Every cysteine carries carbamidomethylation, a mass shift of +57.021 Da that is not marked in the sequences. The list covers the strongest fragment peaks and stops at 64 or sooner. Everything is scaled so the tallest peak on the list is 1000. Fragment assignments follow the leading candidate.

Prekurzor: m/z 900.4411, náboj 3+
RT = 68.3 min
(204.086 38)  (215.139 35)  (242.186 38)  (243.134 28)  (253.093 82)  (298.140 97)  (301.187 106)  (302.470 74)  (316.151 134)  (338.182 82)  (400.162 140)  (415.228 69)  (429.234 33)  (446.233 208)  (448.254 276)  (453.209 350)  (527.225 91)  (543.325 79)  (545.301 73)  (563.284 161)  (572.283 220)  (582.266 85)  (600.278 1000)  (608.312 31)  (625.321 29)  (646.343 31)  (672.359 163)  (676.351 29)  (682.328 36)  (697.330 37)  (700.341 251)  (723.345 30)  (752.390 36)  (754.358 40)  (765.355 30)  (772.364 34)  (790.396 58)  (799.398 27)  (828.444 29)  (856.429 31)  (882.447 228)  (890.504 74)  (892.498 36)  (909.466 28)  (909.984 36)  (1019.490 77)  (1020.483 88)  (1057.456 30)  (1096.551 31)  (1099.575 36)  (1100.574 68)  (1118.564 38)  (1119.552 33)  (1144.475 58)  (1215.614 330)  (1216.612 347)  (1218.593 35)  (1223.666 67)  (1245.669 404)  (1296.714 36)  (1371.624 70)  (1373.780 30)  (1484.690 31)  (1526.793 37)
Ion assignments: 446.233 y4, 545.301 y5, 608.312 y11++, 676.351 y6, 765.355 b7, 772.364 y7-H2O, 790.396 y7, 1019.490 y9, 1057.456 b9, 1118.564 y10, 1144.475 b10, 1215.614 y11, 1216.612 y11 M+1, 1371.624 b12, 1484.690 b13
Candidate sequences: {"EKFSDASYQ(deam)SINIPVTQNMVPSSR": "85%"}
Mods: deamidation on Q9; Formula: C116H183N31O41S; Precursor mass error: +3.9 ppm; Bonds covered: 11 of 23; Neutral mass: 2698.301 Da

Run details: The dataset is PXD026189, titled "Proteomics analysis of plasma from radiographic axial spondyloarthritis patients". The material is from Homo sapiens. Experimental condition: material: depleted plasma; time: baseline; treatment: none (pre-treatment); clinical group: axial spondyloarthritis, non-responder. Proteolytic enzyme: trypsin. Instrument used: Q Exactive HF.